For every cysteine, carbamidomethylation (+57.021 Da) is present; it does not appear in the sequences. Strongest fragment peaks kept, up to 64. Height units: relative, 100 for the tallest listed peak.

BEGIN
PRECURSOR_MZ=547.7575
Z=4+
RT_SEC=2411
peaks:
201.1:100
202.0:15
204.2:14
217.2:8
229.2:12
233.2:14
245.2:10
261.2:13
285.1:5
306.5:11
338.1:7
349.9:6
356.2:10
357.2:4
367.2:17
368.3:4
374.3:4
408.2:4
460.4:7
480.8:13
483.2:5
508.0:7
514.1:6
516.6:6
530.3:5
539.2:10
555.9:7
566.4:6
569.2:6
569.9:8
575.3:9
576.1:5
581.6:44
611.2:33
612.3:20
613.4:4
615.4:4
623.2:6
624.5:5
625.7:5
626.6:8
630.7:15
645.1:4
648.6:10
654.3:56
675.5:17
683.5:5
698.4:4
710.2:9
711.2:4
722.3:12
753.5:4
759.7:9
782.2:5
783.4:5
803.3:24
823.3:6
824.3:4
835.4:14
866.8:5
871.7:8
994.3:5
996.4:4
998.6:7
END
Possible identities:
1) DIAFHSMCEHHLVPFYGK (confidence 99%)
Elemental formula: C100H142N26O26S2 | Mass error: -1.0 ppm | Bond coverage: 10 of 17 | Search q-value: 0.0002 | Protein match: GTP cyclohydrolase 1 (folE, P19465) | Location: 71-88 | Taxon: Bacillus subtilis | Neutral mass: 2187.001 Da | Residues whose order the peaks leave open: D1-I2, M7-H10, L12-V13, P14-F15, G17-K18
Interpreted peaks: {"204.2": "y2", "367.2": "y3", "611.2": "y5", "480.8": "y8 2+", "759.7": "y12 2+", "803.3": "y13 2+", "871.7": "y14 2+", "581.6": "y14 3+", "630.7": "y15 3+", "654.3": "y16 3+", "229.2": "b2", "683.5": "b11 2+", "201.1": "a2", "368.3": "y3 13C"}

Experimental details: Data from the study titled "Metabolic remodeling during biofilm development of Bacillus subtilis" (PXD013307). Source organism: Bacillus subtilis subsp. subtilis NCIB 3610 = ATCC 6051 = DSM 10. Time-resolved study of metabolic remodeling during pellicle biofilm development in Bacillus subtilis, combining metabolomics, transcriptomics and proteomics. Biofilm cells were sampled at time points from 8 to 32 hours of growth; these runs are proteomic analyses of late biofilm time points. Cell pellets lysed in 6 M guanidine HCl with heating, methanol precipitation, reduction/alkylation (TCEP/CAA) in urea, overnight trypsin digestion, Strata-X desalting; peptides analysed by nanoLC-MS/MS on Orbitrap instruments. Recorded for this sample: strain: NCIB 3610; material: pellicle biofilm cells; time: 32 h. The peptides result from digestion with trypsin. Peptides were fragmented with HCD. The fragment scans are low resolution (about ±0.5 m/z).